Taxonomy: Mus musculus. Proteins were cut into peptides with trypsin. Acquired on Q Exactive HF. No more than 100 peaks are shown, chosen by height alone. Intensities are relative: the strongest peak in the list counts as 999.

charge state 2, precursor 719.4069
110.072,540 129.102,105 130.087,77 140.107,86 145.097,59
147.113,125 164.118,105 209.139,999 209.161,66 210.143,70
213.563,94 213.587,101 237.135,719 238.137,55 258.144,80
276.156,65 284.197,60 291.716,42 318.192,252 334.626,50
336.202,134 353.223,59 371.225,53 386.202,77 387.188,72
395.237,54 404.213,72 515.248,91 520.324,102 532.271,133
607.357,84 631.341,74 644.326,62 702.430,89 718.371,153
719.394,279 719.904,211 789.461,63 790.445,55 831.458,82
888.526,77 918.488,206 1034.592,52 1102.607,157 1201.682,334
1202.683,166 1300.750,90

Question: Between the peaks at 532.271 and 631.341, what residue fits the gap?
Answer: The two peaks differ by 99.070; this matches valine (V), residue mass 99.068.

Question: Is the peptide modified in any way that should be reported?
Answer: Yes. To be listed: propionylation on K4.

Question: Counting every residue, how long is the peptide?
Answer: The peptide is 12 residues long.

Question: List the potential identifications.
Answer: HVVK(prop)SISVQQEK
Confidence: very likely

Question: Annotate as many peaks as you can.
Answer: 110.072 imm(H); 129.102 y1-H2O; 130.087 y1-NH3; 147.113 y1; 209.139 a2; 210.143 a2 iso1; 237.135 b2; 238.137 b2 iso1; 258.144 y2-H2O; 276.156 y2; 284.197 VK(prop) internal; 318.192 b3-H2O; 336.202 b3; 386.202 y3-H2O; 387.188 y3-NH3; 395.237 b7-H2O++; 404.213 y3; 515.248 y4-NH3; 520.324 b4; 532.271 y4; 607.357 b5; 631.341 y5; 702.430 b6-H2O; 789.461 b7-H2O; 790.445 b7-NH3; 831.458 y7; 888.526 b8-H2O; 918.488 y8; 1034.592 b9; 1102.607 y9; 1201.682 y10; 1202.683 y10 iso1; 1300.750 y11

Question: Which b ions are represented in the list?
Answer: b2, b3, b4, b5 and b9.

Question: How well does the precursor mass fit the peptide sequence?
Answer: Calculated m/z 719.4066 implies an error of +0.4 ppm.

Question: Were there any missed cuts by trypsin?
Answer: Count: 0.